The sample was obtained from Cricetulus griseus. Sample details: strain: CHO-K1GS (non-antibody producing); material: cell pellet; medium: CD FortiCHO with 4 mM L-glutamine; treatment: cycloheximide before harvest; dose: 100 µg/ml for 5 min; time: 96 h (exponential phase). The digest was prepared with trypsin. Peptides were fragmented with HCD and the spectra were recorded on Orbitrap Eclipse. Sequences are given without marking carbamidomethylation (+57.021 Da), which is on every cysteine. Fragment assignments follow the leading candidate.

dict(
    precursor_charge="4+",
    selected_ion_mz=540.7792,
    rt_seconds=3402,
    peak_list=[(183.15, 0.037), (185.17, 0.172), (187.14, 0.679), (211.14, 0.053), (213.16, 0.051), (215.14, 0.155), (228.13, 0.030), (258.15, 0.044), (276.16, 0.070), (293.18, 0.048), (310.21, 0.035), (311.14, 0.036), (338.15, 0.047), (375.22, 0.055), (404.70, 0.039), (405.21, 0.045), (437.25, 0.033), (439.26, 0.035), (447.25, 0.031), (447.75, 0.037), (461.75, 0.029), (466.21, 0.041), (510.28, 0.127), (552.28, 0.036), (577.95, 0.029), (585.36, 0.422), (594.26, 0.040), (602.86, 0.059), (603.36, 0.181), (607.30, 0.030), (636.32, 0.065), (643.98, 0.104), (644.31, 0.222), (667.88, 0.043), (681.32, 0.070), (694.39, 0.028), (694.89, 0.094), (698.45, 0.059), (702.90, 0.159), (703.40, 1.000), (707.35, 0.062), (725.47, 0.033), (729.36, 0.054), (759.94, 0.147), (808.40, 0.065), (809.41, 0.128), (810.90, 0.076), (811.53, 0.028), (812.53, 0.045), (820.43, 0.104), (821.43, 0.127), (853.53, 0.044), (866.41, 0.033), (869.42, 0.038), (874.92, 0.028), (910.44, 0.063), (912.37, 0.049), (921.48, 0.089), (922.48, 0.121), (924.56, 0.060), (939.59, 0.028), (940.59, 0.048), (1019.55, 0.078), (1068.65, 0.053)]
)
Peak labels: 437.25 -> y(3) +VYR, 552.28 -> y(4) +D, 681.32 -> y(5) +E, 405.21 -> y(6)++ +K, 1019.55 -> y(8) +PI, 510.28 -> y(8)++, 636.32 -> y(10)++ +HD, 729.36 -> y(11)++ +W, 810.90 -> y(12)++ +Y, 874.92 -> y(13)++ +Q, 910.44 -> y(14)++ +A, 607.30 -> y(14)+++, 213.16 -> b(2) +LV, 866.41 -> y(13)-NH3++, 185.17 -> a(2)
Top hit: LVQAQYWHDPIKEDVYR 0.99
Formula: C100H146N26O28 | Mass error: +3.6 ppm | Share of listed intensity explained: 16% | Bonds covered: 11 of 16 | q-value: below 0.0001 | Organism: Cricetulus griseus | Observed mass: 2159.088 Da
Likely co-fragmented peptide: TLAEHQQLIPLVEK (3+, m/z 540.31): 215.14 -> b(2), 276.16 -> y(2), 375.22 -> y(3), 585.36 -> y(5), 698.45 -> y(6), 808.40 -> b(7), 811.53 -> y(7), 921.48 -> b(8), 939.59 -> y(8)